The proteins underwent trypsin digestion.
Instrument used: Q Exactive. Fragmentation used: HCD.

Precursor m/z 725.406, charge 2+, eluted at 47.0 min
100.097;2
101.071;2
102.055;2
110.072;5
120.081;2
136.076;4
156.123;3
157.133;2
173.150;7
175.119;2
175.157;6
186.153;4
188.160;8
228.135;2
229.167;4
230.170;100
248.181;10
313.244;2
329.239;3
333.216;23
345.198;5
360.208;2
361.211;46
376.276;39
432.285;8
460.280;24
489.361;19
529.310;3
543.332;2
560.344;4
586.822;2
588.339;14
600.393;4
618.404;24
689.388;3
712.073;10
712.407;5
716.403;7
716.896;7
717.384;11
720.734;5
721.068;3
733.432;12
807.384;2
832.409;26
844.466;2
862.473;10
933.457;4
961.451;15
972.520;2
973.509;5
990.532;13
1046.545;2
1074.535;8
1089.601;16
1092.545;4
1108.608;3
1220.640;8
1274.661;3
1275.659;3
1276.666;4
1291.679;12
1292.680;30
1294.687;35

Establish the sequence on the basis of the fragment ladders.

With a charge of 2+, the precursor at m/z 725.406 amounts to 1448.797 Da as a neutral molecule.

From a start of water plus a proton (19.018), the y ions read from the C-terminal end:
y1 376.276: +357.258 = K(+229.16)
y2 489.361: +113.085 = L/I
y3 618.404: +129.043 = E
y4 733.432: +115.028 = D
y5 862.473: +129.041 = E
y6 990.532: +128.059 = Q
y7 1089.601: +99.069 = V
Subtract the last y ion from the whole peptide (MH+): 360.20 = M with the terminal +229.16

With a proton (1.007) as the starting point, the b ladder from the N-terminus reads:
b1 361.211: +360.204 = M with the terminal +229.16
b2 460.280: +99.069 = V
b3 588.339: +128.059 = Q
b4 717.384: +129.045 = E
b5 832.409: +115.025 = D
b6 961.451: +129.042 = E
b7 1074.535: +113.084 = L/I
Step from the final b ion to the whole peptide (MH+ - H2O): 357.26 = K(+229.16)

[+229.1629]-MVQEDELK[+229.1629] is the matched peptide, and its calculated mass is 1448.795 Da. The steps do not tell L from I, so the letters chosen there are not shown by the ladders.

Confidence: near certain, 99%
Identified fragments: 376.276 [y1]; 489.361 [y2]; 618.404 [y3]; 733.432 [y4]; 862.473 [y5]; 990.532 [y6]; 1089.601 [y7]; 361.211 [b1]; 460.280 [b2]; 588.339 [b3]; 717.384 [b4]; 832.409 [b5]; 961.451 [b6]; 1074.535 [b7]; 600.393 [y3-H2O]; 844.466 [y5-H2O]; 972.520 [y6-H2O]; 973.509 [y6-NH3]; 333.216 [a1]; 432.285 [a2]; 560.344 [a3]; 689.388 [a4]; 933.457 [a6]; 1046.545 [a7]; 716.403 [precursor-H2O^2]; 716.896 [precursor-NH3^2]; 228.135 [internal VQ]; 101.071 [imm Q]; 102.055 [imm E]; 230.170 [intact tag]